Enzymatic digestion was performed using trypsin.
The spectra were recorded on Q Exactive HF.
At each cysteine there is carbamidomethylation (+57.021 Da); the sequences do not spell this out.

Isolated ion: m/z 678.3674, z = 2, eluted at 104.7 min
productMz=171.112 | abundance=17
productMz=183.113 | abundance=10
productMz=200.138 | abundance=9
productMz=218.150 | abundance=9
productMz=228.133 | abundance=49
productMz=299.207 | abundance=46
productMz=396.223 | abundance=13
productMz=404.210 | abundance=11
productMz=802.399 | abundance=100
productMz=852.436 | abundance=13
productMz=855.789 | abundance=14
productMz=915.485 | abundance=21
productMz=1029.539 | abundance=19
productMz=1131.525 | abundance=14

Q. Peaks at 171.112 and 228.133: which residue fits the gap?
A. Here the gap is 57.021, a match for glycine (G) with its residue mass of 57.021.

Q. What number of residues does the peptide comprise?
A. Its length is 15 residues.

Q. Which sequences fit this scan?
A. {"LGGVNLGGGNLGEAK": "almost certain, 99%"}

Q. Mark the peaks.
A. 218.150 -> y2, 404.210 -> y4, 802.399 -> y9, 915.485 -> y10, 1029.539 -> y11, 171.112 -> b2, 228.133 -> b3, 200.138 -> a3